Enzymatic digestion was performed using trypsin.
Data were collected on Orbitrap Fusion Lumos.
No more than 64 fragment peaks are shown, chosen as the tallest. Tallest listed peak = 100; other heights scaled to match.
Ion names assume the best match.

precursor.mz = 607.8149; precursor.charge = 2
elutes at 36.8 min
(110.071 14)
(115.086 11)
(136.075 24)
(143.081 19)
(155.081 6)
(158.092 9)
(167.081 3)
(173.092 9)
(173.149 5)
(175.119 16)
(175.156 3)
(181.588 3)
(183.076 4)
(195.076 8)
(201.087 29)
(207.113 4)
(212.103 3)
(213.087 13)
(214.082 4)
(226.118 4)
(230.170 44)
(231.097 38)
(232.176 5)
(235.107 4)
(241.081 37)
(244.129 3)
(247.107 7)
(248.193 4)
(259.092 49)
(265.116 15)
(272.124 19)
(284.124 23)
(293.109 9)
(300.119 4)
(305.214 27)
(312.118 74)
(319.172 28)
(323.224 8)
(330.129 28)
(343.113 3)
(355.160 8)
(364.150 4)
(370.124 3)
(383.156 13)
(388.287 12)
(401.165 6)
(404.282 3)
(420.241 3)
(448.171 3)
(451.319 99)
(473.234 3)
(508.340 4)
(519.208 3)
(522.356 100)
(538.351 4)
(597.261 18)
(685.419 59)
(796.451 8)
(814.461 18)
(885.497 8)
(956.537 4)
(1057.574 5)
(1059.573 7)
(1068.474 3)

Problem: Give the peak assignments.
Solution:
115.086 → int(AA-CO)
136.075 → Imm-Y
143.081 → int(AA)
173.092 → int(EA-CO)
183.076 → int(EA-H2O)
201.087 → int(EA)
207.113 → int(YA-CO)
231.097 → a2
235.107 → int(YA)
241.081 → b2-H2O
259.092 → b2
272.124 → int(EAA)
305.214 → intact tag
312.118 → b3-H2O
330.129 → b3
364.150 → int(AEY)
383.156 → b4-H2O
401.165 → b4
451.319 → y1
522.356 → y2
685.419 → y3
796.451 → y4-H2O
814.461 → y4
885.497 → y5
956.537 → y6

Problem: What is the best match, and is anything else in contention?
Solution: EEAAEYAK(+304.21) (0.99)

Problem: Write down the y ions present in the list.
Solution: y1, y2, y3, y4, y5 and y6.

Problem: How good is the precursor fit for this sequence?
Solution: The expected m/z is 607.8148, making the error +0.1 ppm.

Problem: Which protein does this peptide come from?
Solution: Small ribosomal subunit protein eS6 (Rps6, P62754), residues 204 to 211.

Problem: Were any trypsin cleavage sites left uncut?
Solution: None present.